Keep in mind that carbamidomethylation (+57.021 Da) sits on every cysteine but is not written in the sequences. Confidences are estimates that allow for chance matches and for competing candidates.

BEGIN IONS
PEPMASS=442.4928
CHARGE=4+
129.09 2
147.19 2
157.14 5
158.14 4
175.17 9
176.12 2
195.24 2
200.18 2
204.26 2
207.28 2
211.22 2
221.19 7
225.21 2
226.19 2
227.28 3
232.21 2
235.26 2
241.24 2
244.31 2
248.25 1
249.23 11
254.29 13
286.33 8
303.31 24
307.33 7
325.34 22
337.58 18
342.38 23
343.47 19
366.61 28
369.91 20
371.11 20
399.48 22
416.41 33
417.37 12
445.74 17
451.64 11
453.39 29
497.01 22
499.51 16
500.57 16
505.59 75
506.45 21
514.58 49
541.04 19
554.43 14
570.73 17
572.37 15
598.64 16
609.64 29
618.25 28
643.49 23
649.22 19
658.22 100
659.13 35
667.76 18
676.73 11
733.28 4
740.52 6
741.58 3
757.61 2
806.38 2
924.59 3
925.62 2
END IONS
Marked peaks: none
Assignment: unknown

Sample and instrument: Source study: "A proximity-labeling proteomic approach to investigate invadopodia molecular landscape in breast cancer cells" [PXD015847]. The sample under study is from Homo sapiens. The proteins were cleaved with trypsin. Analysis was carried out on LTQ Orbitrap Velos. Fragments were measured at unit resolution, so match them within 0.5 m/z.